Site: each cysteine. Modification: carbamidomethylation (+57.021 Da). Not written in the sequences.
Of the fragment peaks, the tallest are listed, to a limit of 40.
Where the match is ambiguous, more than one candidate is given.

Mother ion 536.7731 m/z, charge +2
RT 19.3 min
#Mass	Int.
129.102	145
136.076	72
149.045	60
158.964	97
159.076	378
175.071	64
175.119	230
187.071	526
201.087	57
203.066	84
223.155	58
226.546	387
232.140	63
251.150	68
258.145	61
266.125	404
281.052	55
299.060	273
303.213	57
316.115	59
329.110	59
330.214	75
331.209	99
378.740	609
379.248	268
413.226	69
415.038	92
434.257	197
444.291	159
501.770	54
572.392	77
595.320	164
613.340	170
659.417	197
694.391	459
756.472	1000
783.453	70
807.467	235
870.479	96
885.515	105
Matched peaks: 175.119 is y1 | 413.226 is y3 | 613.340 is y5 | 783.453 is y7 | 870.479 is y8 | 203.066 is b2 | 329.110 is b4-H2O | 175.071 is a2
Call: SDSGLSLTHR (confidence 90%)
Molecular formula: C43H73N15O17; Monoisotopic mass: 1071.5309 Da; Explained intensity: 11%; Cleavages seen: 5 of 9; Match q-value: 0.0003; Source protein: VID27 cytoplasmic protein (FOMPIDRAFT_1028616, S8FRB9); Residues: 260-269; Neutral mass: 1071.532 Da

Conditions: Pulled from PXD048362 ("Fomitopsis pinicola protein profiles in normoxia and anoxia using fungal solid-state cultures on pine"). Source species: Fomitopsis pinicola. Proteins were subjected to digestion with trypsin. Data acquired on Orbitrap Exploris 480.